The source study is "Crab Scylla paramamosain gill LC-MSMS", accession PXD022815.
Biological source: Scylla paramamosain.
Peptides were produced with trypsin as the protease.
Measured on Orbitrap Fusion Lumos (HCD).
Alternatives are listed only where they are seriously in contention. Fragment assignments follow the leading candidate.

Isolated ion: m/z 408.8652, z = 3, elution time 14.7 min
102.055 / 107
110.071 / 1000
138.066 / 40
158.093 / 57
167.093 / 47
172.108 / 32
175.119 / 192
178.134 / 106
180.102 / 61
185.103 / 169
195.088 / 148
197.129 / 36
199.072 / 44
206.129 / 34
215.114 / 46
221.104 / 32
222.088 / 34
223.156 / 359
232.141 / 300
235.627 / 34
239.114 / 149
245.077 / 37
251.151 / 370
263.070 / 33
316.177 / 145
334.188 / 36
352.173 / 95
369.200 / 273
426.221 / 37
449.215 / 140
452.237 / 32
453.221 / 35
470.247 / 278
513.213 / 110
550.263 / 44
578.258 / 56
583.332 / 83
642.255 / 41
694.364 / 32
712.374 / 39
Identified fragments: 175.12 (y1 +R), 232.14 (y2 +G), 369.20 (y3 +H), 185.10 (y3++), 470.25 (y4 +T), 235.63 (y4++), 583.33 (y5 +L), 712.37 (y6 +E), 251.15 (b2 +HL), 513.21 (b4 +M[+15.9949]D), 642.26 (b5 +E), 158.09 (y1-NH3), 215.11 (y2-NH3), 352.17 (y3-NH3), 452.24 (y4-H2O), 453.22 (y4-NH3), 694.36 (y6-H2O), 334.19 (b3-CH4SO), 449.22 (b4-CH4SO), 578.26 (b5-CH4SO), 223.16 (a2), 167.09 (internal HG-CO), 195.09 (internal HG), 221.10 (internal TH-H2O), 239.11 (internal TH), 245.08 (internal DE), 263.07 (internal M[+15.9949]D), 102.06 (imm. E), 110.07 (imm. H)
Top hit: HLM[+15.9949]DELTHGR - high
Chemical formula: C50H81N17O17S | Bonds covered: 7 of 9 | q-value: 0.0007 | Neutral mass: 1223.574 Da | Order not shown by the fragments: H1-L2, M3-D4